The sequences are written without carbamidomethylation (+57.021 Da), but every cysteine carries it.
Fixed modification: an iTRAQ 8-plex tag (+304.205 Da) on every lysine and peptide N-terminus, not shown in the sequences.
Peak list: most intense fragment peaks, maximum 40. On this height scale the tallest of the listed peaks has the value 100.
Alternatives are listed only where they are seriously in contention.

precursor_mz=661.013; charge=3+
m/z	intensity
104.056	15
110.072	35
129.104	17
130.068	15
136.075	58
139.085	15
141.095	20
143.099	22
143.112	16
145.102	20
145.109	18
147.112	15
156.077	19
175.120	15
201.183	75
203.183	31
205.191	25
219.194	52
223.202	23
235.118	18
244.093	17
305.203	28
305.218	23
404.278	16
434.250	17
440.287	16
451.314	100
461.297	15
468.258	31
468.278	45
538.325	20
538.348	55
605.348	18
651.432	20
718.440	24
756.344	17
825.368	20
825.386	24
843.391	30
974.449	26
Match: YCQSMLDQLSK
Match probability: 99%
Modified residues: only the fixed ones
Molecular formula: C71[13C]14H141N21[15N]2O26S2
Calculated mass: 1980.0270 Da
Intensity explained: 34%
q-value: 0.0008
From protein: GB1/RHD3-type G domain-containing protein (GBP6, A0ABI7YYN4)
Organism: Felis catus
Precursor neutral mass: 1980.017 Da
Residues whose order the peaks leave open: C2-S4, L6-Q8
Ions assigned:
104.056	15	none
110.072	35	none
129.104	17	none
130.068	15	none
136.075	58	imm. Y
139.085	15	none
141.095	20	none
143.099	22	none
143.112	16	none
145.102	20	none
145.109	18	none
147.112	15	none
156.077	19	none
175.120	15	none
201.183	75	none
203.183	31	none
205.191	25	none
219.194	52	none
223.202	23	none
235.118	18	none
244.093	17	none
305.203	28	none
305.218	23	none
404.278	16	none
434.250	17	none
440.287	16	a1
451.314	100	y1
461.297	15	none
468.258	31	none
468.278	45	b1
538.325	20	none
538.348	55	y2
605.348	18	none
651.432	20	y3
718.440	24	none
756.344	17	none
825.368	20	none
825.386	24	b4-18
843.391	30	b4
974.449	26	b5

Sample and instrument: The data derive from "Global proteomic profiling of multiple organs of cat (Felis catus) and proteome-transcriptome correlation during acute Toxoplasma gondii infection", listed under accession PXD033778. The sample analysed here came from Felis catus. The protease here was trypsin. The spectra were recorded on TripleTOF 5600.